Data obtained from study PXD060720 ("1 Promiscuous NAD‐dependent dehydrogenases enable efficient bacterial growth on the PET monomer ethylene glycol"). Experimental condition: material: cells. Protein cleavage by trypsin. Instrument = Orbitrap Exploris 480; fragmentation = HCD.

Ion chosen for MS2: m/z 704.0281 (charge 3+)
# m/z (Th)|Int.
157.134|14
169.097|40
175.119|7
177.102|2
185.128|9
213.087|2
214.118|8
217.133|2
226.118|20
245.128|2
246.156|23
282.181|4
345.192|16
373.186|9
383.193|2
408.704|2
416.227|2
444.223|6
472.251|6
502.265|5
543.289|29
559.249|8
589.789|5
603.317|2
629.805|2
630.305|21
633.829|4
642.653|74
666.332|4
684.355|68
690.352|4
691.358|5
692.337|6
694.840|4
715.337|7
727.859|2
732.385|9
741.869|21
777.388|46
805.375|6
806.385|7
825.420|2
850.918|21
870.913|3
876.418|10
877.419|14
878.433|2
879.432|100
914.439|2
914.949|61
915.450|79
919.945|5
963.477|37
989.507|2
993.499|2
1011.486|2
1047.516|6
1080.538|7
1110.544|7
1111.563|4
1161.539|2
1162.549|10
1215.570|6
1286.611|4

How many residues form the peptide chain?
Its length is 21 residues.

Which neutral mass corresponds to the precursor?
It comes to 2109.062 Da, via (m/z − 1.00728) × 3.

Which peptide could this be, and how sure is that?
LAPAGFADTRPVAQGDAPEAR
Probability: 99%

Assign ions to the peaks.
157.134: a2, 169.097: int AP, 175.119: y1, 185.128: b2, 226.118: int PAG, 246.156: y2, 282.181: b3, 373.186: int PAGF, 444.223: int ADTR, 472.251: y4, 543.289: y5, 559.249: int PAGFAD, 633.829: y12++, 642.653: y19+++, 666.332: y20+++, 684.355: y13++, 715.337: y7, 741.869: y14++, 777.388: y15++, 850.918: y16++, 870.913: y17-NH3++, 879.432: y17++, 914.439: y9, 914.949: y18++, 915.450: y18++ M+1, 963.477: y19++, 1080.538: b11-NH3, 1110.544: y11